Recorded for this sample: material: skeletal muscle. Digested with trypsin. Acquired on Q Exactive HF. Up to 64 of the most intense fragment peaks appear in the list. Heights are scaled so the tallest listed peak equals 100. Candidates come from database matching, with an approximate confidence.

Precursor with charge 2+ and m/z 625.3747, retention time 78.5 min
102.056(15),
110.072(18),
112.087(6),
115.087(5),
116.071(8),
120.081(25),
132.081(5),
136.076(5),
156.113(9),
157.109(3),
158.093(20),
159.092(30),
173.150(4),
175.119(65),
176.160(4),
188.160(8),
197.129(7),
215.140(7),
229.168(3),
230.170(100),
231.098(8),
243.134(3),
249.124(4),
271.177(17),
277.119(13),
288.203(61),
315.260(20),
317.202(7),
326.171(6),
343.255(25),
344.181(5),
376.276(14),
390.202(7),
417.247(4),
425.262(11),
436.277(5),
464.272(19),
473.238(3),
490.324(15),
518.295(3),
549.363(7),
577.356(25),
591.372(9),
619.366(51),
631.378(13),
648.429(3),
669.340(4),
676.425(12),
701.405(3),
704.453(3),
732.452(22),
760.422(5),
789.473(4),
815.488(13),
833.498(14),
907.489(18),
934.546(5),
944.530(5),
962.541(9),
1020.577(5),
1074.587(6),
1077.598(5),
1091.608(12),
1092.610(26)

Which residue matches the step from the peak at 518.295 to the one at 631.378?
Gap of 113.083 observed, consistent with residue mass 113.084 for leucine or isoleucine (L/I).

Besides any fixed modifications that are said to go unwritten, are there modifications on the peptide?
Yes, this peptide has a TMT 6/10/11-plex tag on the N-terminus.

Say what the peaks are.
175.119 (y(1)), 288.203 (y(2)), 417.247 (y(3)), 518.295 (y(4)), 631.378 (y(5)), 760.422 (y(6)), 907.489 (y(7)), 343.255 (b(1)), 490.324 (b(2)), 619.366 (b(3)), 732.452 (b(4)), 833.498 (b(5)), 962.541 (b(6)), 157.109 (y(1)-H2O), 158.093 (y(1)-NH3), 271.177 (y(2)-NH3), 815.488 (b(5)-H2O), 944.530 (b(6)-H2O), 315.260 (a(1)), 591.372 (a(3)), 704.453 (a(4)), 934.546 (a(6)), 197.129 (int(LT-H2O)), 215.140 (int(LT)), 231.098 (int(TE)), 243.134 (int(EL)), 249.124 (int(FE-CO)), 277.119 (int(FE)), 326.171 (int(ELT-H2O)), 344.181 (int(ELT)), 390.202 (int(FEL)), 102.056 (imm(E)), 112.087 (imm(R-NH3)), 120.081 (imm(F)), 230.170 (tag ion)

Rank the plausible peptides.
* (tmt)-IFELTELR: secure